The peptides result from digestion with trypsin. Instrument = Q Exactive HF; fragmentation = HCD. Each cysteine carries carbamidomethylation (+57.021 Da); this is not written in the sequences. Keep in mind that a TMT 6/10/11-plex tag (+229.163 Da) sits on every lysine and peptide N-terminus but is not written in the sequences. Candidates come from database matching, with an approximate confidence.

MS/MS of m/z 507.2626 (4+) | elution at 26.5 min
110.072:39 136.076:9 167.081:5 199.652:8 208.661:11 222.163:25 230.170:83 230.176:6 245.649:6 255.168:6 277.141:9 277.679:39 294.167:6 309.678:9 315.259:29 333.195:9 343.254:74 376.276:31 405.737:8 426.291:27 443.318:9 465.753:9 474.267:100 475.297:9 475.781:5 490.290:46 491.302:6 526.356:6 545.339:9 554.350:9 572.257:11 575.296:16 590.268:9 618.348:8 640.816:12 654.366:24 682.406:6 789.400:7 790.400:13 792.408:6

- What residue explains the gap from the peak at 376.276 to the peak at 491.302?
  Measured gap 115.026 versus residue mass 115.027: a match to aspartate (D).

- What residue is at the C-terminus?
  K = lysine.

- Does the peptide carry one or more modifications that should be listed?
  Yes. Modification list: oxidation on M2.

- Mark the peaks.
  376.276  y1 +K
491.302  y2 +D
654.366  y3 +Y
405.737  y4 2+ +R
474.267  y5 2+ +H
575.296  y7 2+ +SD
640.816  y8 2+ +M
343.254  b1 +I
490.290  b2 +M(ox)
618.348  b3 +Q
465.753  y5-NH3 2+
426.291  b2-CH4SO
554.350  b3-CH4SO
682.406  b4-CH4SO
315.259  a1
294.167  int(HR)
572.257  int(DHRY)
110.072  imm(H)
136.076  imm(Y)
230.170  tag ion

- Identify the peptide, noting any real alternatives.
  {"IM(ox)QQMSDHRYDK": 0.99}

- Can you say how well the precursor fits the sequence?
  Compared with the calculated m/z (507.2617), the error amounts to +1.7 ppm.

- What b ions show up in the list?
  b1, b2 and b3.

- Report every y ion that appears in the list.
  y1, y2, y3, y4, y5, y7 and y8.